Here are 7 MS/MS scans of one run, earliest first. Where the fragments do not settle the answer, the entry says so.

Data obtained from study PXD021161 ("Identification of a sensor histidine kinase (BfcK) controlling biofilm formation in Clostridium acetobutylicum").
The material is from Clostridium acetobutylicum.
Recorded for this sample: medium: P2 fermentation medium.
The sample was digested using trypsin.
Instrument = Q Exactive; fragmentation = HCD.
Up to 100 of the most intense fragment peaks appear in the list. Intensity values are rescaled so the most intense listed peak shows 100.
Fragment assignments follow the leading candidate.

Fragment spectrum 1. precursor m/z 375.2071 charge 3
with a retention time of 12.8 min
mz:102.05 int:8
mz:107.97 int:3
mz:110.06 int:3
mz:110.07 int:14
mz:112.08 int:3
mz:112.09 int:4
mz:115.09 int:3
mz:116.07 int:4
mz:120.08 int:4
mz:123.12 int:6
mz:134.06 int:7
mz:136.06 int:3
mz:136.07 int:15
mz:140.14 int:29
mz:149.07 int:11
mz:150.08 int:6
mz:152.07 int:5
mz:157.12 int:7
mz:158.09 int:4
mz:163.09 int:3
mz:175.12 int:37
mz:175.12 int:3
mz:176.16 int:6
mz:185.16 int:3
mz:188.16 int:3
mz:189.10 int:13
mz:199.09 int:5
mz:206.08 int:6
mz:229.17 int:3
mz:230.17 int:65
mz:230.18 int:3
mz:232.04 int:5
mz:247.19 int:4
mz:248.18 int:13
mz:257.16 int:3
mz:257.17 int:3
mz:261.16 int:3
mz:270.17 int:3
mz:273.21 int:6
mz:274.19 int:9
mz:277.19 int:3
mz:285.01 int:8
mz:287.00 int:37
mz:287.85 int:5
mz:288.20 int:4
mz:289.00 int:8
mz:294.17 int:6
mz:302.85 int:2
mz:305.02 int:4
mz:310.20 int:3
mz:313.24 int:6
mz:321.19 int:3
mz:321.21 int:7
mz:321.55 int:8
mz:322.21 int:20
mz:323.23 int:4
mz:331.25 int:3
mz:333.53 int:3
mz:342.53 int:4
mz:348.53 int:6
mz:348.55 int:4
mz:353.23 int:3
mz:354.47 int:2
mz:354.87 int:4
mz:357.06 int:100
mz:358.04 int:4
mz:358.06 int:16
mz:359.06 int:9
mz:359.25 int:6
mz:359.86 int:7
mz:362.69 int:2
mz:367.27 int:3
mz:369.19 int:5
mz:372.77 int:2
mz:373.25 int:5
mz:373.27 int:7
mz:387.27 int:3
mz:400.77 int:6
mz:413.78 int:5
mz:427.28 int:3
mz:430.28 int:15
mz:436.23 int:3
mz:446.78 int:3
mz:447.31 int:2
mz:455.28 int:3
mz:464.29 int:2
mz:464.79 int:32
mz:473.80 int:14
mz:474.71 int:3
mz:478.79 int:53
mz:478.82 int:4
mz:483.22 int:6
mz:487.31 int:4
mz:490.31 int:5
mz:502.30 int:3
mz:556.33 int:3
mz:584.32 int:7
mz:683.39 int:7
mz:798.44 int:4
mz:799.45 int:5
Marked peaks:
y1 +R	175.12
y2 +V	274.19
y3 +L	387.27
b4	556.33
y1-NH3	158.09
y2-NH3	257.16
imm. R-NH3	112.09
Likeliest peptide: (ac)-MLRIT(ph)LVR (tentative)
Precursor neutral mass: 1122.599 Da

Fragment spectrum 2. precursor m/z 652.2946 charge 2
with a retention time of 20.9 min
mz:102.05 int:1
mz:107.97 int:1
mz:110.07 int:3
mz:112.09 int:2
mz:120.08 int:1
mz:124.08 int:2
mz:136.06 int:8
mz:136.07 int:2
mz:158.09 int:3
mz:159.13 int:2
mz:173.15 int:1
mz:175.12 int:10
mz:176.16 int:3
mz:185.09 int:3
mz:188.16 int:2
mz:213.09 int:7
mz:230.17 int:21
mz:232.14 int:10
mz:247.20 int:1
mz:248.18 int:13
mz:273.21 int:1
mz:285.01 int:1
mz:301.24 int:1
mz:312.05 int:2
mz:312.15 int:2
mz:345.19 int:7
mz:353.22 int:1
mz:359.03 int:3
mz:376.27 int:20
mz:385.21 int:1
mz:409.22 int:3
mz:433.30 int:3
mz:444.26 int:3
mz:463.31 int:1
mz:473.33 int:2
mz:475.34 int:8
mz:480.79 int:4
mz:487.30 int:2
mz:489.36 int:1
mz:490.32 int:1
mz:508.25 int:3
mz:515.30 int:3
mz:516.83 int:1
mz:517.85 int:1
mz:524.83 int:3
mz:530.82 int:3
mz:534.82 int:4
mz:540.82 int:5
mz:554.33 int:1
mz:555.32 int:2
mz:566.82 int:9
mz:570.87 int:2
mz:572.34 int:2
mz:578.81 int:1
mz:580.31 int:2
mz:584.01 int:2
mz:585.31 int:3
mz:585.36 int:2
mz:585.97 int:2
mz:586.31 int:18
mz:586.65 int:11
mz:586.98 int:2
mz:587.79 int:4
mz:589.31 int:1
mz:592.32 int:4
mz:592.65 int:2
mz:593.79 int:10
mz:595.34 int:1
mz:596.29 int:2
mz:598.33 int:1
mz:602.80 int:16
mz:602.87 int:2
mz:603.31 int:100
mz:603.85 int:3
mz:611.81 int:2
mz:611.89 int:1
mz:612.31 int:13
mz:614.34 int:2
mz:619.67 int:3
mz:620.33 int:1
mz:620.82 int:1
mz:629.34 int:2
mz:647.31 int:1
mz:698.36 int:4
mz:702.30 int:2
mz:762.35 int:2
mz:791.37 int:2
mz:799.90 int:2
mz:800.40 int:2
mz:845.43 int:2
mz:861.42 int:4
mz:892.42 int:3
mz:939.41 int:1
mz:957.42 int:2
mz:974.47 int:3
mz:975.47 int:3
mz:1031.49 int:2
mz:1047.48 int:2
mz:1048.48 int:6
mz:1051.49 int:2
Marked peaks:
y1 +R	175.12
y2 +G	232.14
y4 +FE	508.25
b1 +(tmt)-D	345.19
b2 +V	444.26
b3 +A	515.30
b4 +N	629.34
y1-NH3	158.09
y7-H3PO4	762.35
y8-H3PO4	861.42
b4-NH3	612.31
b5-H3PO4	698.36
b6-H3PO4	845.43
b7-H3PO4	974.47
b8-H3PO4	1031.49
a3	487.30
p-H3PO4++	603.31
imm. E	102.05
imm. R-NH3	112.09
imm. F	120.08
intact tag	230.17
b7-H3PO4 13C	975.47
Likeliest peptide: (tmt)-DVANS(ph)FEGR (good)
Chemical formula: C49[13C]4H84N14[15N]O21P | Source protein: Fe-S oxidoreductase (CA_C0767, Q97KZ9) | Precursor neutral mass: 1302.575 Da

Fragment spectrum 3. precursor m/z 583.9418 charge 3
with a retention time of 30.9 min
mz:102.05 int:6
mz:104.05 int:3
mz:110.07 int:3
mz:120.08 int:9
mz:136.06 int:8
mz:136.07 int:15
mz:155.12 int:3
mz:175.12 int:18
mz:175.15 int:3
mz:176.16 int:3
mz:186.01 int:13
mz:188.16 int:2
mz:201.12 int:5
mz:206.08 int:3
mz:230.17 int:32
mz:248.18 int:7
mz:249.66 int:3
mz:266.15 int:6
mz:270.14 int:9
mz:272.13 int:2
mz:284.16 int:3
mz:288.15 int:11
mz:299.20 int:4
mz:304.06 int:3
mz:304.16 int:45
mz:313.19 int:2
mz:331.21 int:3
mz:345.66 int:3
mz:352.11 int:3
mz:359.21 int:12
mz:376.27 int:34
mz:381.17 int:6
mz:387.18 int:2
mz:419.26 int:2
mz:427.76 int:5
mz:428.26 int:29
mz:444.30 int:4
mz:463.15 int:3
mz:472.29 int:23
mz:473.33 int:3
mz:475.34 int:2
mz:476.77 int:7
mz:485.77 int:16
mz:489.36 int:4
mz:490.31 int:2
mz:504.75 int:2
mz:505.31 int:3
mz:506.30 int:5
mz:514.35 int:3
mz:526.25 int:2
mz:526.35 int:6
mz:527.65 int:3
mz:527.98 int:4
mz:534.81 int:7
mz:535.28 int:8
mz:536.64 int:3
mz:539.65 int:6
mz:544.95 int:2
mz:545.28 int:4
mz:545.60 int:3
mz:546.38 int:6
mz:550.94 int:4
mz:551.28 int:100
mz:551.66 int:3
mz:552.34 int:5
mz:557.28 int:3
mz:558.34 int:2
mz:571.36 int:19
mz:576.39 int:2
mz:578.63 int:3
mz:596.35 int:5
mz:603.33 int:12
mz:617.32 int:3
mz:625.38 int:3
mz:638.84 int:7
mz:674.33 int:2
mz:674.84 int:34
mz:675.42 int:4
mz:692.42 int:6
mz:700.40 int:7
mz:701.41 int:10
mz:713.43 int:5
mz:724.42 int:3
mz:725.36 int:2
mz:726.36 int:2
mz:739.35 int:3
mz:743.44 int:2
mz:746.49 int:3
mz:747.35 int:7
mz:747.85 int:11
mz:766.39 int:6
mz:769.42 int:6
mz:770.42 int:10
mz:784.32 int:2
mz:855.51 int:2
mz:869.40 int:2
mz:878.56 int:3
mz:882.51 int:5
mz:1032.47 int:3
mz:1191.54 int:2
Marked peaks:
y1 +R	175.12
y2 +E	304.16
y4++ +RD	288.15
y5++ +D	345.66
b1 +(tmt)-E	359.21
b2 +I	472.29
b3 +M	603.33
b4 +Y	766.39
y4-H2O	557.28
y6-H3PO4++	387.18
b8-H3PO4++	617.32
b9-H3PO4++	674.84
b10-H3PO4++	739.35
a1	331.21
a2	444.30
p-H3PO4+++	551.28
imm. E	102.05
imm. M	104.05
imm. Y	136.07
intact tag	230.17
Likeliest peptide: (tmt)-EIMYIT(ph)DRDER (firm)
Chemical formula: C68[13C]4H118N18[15N]O27PS | Source protein: Polyribonucleotide nucleotidyltransferase (pnp, Q97I45) | Precursor neutral mass: 1748.804 Da

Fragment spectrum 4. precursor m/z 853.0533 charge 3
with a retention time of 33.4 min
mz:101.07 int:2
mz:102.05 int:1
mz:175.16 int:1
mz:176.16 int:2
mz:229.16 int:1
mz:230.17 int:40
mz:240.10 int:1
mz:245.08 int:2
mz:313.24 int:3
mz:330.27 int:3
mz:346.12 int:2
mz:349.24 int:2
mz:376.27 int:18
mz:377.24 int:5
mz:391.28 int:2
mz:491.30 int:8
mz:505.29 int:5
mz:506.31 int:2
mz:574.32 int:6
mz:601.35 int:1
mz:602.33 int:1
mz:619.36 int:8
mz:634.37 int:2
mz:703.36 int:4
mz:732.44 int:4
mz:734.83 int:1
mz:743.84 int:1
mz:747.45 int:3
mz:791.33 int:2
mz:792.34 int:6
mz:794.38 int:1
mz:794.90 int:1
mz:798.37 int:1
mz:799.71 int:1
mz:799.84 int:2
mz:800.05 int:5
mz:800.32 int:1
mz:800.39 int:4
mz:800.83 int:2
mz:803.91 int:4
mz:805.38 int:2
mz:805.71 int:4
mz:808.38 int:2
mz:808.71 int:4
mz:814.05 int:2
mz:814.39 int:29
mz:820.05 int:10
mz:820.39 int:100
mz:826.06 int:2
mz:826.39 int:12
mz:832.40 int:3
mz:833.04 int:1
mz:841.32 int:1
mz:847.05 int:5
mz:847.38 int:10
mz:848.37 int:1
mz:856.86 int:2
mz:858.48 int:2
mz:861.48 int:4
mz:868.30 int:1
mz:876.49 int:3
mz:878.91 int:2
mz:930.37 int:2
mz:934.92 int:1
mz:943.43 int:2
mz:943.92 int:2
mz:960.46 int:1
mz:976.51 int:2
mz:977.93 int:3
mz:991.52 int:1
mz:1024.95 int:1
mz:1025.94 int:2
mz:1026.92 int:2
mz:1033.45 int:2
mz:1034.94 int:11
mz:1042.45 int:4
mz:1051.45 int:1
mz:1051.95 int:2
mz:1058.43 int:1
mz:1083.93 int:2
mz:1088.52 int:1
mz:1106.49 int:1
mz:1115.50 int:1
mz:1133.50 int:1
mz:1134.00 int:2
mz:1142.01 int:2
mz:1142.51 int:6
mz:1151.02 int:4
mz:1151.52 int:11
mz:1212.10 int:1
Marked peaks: no ion series assigned
Likeliest peptide: unassigned
Precursor neutral mass: 2556.138 Da

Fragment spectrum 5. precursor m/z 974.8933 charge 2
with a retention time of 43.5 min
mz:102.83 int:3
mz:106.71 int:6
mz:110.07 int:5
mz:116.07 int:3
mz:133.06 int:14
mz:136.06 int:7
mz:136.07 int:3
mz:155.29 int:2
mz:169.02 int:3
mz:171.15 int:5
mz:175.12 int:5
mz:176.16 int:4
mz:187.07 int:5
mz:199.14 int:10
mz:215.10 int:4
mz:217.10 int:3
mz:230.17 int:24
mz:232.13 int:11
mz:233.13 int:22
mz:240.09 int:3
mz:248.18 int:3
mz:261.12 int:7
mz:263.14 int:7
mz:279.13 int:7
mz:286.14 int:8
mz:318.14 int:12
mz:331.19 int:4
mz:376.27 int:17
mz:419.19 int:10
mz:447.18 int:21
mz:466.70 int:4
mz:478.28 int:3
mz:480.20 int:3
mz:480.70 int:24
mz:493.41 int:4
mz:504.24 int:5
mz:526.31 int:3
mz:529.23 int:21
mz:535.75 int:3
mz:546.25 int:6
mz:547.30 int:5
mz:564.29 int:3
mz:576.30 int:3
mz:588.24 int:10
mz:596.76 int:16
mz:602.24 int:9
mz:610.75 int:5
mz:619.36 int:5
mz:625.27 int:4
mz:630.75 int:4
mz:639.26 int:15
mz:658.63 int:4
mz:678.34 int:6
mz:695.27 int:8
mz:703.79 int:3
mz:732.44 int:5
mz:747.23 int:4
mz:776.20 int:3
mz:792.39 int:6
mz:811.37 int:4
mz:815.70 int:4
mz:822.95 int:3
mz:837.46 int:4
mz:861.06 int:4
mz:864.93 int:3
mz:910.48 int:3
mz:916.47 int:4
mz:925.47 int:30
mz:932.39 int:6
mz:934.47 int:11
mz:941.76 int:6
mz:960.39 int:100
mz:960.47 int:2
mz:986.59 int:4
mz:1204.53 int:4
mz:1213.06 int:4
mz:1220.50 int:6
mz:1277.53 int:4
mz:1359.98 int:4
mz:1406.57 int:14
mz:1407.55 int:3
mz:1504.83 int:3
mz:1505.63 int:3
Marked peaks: no ion series assigned
Likeliest peptide: none found
Precursor neutral mass: 1947.772 Da

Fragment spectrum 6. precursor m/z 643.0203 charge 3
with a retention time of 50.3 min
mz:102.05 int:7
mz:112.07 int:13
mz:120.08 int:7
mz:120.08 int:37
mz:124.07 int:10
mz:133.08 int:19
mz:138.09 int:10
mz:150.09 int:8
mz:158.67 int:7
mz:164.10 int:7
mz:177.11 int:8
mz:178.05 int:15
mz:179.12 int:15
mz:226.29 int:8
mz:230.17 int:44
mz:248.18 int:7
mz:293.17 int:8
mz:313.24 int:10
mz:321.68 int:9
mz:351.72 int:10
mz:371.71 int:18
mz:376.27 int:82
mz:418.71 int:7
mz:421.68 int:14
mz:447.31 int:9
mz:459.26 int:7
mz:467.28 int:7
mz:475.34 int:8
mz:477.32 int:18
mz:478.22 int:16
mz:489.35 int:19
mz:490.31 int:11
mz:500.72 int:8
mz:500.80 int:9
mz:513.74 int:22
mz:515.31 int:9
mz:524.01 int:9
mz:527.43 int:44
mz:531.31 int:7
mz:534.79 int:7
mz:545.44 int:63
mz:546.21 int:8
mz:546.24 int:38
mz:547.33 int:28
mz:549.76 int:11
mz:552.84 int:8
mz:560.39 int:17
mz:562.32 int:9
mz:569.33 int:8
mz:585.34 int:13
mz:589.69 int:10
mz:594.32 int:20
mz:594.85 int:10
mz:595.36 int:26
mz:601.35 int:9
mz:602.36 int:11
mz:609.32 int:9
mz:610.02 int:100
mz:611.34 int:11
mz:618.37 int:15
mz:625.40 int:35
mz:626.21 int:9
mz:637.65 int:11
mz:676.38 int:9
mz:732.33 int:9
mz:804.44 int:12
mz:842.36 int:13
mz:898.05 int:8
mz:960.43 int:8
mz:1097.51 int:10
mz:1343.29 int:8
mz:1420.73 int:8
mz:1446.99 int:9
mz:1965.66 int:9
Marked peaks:
y1 +K(tmt)	376.27
y2 +N	490.31
y3 +G	547.33
y4 +A	618.37
b5	842.36
b8 +LAA	1097.51
y4-NH3	601.35
intact tag	230.17
Likeliest peptide: (tmt)-M(ox)NS(ph)IALAALVAGNK(tmt) (good)
Chemical formula: C75[13C]8H146N19[15N]2O26PS | Source protein: Phosphate butyryltransferase (ptb, P58255) | Precursor neutral mass: 1926.039 Da

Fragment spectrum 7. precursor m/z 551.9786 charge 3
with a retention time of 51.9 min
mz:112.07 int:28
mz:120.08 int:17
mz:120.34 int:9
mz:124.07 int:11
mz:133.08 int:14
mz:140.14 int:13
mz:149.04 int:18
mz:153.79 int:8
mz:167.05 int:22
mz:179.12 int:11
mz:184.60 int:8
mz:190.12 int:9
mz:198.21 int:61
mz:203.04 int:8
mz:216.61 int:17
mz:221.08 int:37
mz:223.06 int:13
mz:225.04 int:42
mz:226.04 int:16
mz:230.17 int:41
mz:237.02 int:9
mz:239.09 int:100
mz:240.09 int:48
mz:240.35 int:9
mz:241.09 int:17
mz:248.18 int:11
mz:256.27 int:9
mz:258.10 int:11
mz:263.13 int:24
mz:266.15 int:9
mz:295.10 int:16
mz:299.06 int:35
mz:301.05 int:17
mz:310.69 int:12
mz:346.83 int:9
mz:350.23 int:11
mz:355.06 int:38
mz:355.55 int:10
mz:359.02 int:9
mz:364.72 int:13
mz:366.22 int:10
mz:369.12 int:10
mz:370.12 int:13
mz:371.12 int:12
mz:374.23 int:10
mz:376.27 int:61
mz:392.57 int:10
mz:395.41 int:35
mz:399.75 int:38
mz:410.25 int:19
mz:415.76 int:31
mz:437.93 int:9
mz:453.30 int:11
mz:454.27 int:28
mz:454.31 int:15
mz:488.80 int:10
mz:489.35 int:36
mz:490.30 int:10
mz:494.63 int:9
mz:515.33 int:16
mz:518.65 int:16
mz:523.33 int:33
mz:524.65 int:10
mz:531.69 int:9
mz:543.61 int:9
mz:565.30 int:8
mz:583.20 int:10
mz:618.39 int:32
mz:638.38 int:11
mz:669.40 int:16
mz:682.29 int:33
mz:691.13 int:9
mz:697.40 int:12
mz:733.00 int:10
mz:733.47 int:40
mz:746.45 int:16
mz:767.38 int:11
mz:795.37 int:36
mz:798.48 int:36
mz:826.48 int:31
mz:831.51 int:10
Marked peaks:
y1 +K(tmt)	376.27
y2 +I	489.35
y3 +E	618.39
y4 +Q	746.45
b4	682.29
b5 +I	795.37
y4-H2O++	364.72
b5-H3PO4	697.40
a5	767.38
intact tag	230.17
Likeliest peptide: (tmt)-S(ph)VDAIIQEIK(tmt) (fair)
Precursor neutral mass: 1652.914 Da